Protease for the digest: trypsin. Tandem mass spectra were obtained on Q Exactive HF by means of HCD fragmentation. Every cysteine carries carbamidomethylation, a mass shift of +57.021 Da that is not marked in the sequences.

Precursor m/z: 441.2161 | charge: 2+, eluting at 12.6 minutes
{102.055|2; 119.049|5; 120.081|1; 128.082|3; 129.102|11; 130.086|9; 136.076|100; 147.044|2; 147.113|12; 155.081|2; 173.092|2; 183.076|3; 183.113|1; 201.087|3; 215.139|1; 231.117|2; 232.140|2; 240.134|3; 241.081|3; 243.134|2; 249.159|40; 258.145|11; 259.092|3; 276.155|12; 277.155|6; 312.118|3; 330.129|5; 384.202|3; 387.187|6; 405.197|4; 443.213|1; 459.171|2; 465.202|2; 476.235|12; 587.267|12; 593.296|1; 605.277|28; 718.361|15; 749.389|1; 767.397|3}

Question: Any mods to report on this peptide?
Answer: No, nothing to report.

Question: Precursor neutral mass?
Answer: The expression (m/z − 1.00728) × 2 evaluates to 880.418 Da.

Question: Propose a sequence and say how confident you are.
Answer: YLEAEEK (confident)

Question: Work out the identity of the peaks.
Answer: 147.11 (y1); 276.16 (y2); 405.20 (y3); 476.24 (y4); 605.28 (y5); 718.36 (y6); 277.16 (b2); 129.10 (y1-H2O); 130.09 (y1-NH3); 258.15 (y2-H2O); 387.19 (y3-H2O); 587.27 (y5-H2O); 249.16 (a2); 173.09 (EA-CO internal); 183.08 (EA-H2O internal); 201.09 (EA internal); 215.14 (LE-CO internal); 241.08 (EE-H2O internal); 243.13 (LE internal); 259.09 (EE internal); 312.12 (EAE-H2O internal); 330.13 (EAE internal); 443.21 (LEAE internal); 459.17 (EAEE internal); 102.06 (immonium E); 136.08 (immonium Y)

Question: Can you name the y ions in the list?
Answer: y1, y2, y3, y4, y5 and y6.

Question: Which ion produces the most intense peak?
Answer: mz=136.076; ion=immonium Y; description=the immonium ion of tyrosine

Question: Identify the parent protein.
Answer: Probable protein phosphatase 2C 62 (At4g33500, Q93V88, Arabidopsis thaliana), residues 97 to 103; it is shared, with other genes numbering 3.

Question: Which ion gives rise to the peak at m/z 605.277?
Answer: The peak at m/z 605.277 is the ion y5, which here means the last 5 residues (EAEEK), charge 1+.